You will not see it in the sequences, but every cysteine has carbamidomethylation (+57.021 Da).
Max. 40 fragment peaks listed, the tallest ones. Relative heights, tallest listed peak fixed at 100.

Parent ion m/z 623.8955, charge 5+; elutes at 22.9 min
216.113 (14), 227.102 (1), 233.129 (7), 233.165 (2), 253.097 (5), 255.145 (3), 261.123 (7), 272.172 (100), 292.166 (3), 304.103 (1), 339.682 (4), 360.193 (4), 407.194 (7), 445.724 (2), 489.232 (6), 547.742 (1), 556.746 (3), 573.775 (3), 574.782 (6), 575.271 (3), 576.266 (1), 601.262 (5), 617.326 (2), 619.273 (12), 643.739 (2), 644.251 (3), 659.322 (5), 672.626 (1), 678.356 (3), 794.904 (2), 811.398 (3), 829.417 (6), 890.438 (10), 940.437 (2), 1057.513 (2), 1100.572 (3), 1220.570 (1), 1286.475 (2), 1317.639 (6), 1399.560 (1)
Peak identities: no assignments
Plausible peptides: unknown
Precursor neutral mass: 3114.441 Da

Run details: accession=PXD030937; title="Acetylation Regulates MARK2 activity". Species of origin: Homo sapiens. The sample: strain: 293A; material: immunopurified MARK2 gel band from transfected cells; genotype: MARK2-K82R (kinase inactive) overexpression. The proteins were cleaved with trypsin. The measurements used Q Exactive HF as the mass spectrometer and HCD for fragmentation.